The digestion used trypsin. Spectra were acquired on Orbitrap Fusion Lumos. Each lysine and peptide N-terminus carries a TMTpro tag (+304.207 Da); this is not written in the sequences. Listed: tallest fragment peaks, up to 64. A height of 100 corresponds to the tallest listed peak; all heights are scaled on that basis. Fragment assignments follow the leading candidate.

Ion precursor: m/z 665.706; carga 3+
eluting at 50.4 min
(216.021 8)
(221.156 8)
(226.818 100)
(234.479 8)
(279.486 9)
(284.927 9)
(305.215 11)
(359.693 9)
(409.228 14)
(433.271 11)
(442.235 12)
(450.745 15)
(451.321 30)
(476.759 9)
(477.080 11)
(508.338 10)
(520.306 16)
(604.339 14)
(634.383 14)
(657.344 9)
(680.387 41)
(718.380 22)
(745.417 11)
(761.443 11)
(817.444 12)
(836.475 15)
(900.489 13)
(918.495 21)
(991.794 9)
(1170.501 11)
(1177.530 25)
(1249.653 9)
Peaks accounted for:
y3: 680.39
y1: 451.32
b4: 718.38
b6: 918.50
y5: 836.48
b3: 604.34
b6-H2O: 900.49
b5: 817.44
y4-H2O: 761.44
cleaved tag: 305.22
b1: 433.27
Assignment: QGNNVTLQGVNDK [confident]
PTMs: only the fixed ones
Intensity explained: 38%
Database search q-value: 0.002
Order taken from the database: G2-N3, L7-Q8, G9-V10, N11-D12